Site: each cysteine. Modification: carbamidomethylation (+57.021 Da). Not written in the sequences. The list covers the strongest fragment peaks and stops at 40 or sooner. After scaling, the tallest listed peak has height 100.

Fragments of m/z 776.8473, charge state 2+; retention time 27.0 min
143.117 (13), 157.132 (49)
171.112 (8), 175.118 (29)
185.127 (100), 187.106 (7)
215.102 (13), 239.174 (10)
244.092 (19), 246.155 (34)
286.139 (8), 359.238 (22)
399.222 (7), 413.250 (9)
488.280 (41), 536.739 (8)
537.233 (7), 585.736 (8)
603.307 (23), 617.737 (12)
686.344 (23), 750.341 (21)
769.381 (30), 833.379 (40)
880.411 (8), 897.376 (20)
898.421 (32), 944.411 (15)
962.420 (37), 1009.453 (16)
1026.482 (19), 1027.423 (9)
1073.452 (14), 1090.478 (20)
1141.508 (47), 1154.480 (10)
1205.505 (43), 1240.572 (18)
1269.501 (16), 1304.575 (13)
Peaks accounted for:
* 175.118 = y1 +R
* 246.155 = y2 +A
* 359.238 = y3 +I
* 488.280 = y4 +E
* 603.307 = y5 +D
* 750.341 = y6 +M(+15.99)
* 897.376 = y7 +M(+15.99)
* 1154.480 = y9 +QE
* 1269.501 = y10 +D
* 185.127 = b2 +LA
* 399.222 = b4 +VD
* 686.344 = y6-CH4SO
* 833.379 = y7-CH4SO
* 962.420 = y8-CH4SO
* 1090.478 = y9-CH4SO
* 1205.505 = y10-CH4SO
* 1304.575 = y11-CH4SO
* 157.132 = a2
* 143.117 = AV-CO internal
* 171.112 = AV internal
* 187.106 = VD-CO internal
* 215.102 = VD internal
* 244.092 = DQ internal
* 286.139 = AVD internal
Rank 1: LAVDQEM(+15.99)M(+15.99)DEIAR
Confidence in the match: 0.99
Mods: oxidation on M7 and oxidation on M8
Molecular formula: C62H105N17O25S2
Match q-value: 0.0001
Order not shown by the fragments: L1-A2, Q5-E6

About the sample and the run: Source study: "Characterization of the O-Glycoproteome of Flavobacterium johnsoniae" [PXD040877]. Sample origin: Flavobacterium johnsoniae UW101. Sample conditions: strain: UW101; material: soluble fraction; extract: SDS-PAGE gel bands, trypsin digest. For digestion, trypsin was used. What were the spectra measured on? Orbitrap Fusion Lumos.